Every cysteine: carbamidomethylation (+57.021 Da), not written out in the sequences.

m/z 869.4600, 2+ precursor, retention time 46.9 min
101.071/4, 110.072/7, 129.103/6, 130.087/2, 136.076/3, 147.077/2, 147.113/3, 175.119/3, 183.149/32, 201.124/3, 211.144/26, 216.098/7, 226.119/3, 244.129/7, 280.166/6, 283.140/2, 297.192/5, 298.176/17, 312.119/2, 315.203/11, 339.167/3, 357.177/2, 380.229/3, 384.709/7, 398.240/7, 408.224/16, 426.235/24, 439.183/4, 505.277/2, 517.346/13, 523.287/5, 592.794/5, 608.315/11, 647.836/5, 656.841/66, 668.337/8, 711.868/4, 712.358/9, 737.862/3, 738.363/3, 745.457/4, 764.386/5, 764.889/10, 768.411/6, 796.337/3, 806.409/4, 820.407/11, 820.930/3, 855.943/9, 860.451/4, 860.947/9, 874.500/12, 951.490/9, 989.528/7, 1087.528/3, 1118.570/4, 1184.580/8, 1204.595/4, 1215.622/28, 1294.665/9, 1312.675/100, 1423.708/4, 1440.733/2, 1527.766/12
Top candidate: PLSQPPEDELDRLTK
Match probability: 99%
PTMs: none
Theoretical neutral mass: 1736.8945 Da
Precursor error: +6.3 ppm
Bond coverage: 11 of 14
Organism: Homo sapiens
Observed mass: 1736.905 Da
Peak identities:
101.071	imm(Q)
129.103	y1-H2O
130.087	y1-NH3
147.113	y1
183.149	a2
201.124	internal LS
211.144	b2
216.098	internal SQ
226.119	internal QP
280.166	b3-H2O
298.176	b3
398.240	a4
408.224	b4-H2O
426.235	b4
439.183	internal PPED
505.277	b5-H2O
517.346	y4
523.287	b5
608.315	y10²⁺
647.836	y11-H2O²⁺
656.841	y11²⁺
711.868	y12-H2O²⁺
712.358	y12-NH3²⁺
745.457	y6
764.386	y13²⁺
820.930	y14²⁺
860.451	precursor-H2O²⁺
860.947	precursor-NH3²⁺
874.500	y7
989.528	y8
1118.570	y9
1215.622	y10
1294.665	y11-H2O
1312.675	y11
1423.708	y12-NH3
1440.733	y12
1527.766	y13

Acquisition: Derived from Homo sapiens. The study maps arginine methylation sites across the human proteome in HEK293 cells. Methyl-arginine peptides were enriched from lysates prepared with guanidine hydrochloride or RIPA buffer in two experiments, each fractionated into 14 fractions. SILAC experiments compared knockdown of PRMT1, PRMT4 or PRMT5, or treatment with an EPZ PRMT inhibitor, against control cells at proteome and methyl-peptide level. Recorded for this sample: strain: HEK293; material: cells; fraction: 04. The experiment used HCD for fragmentation.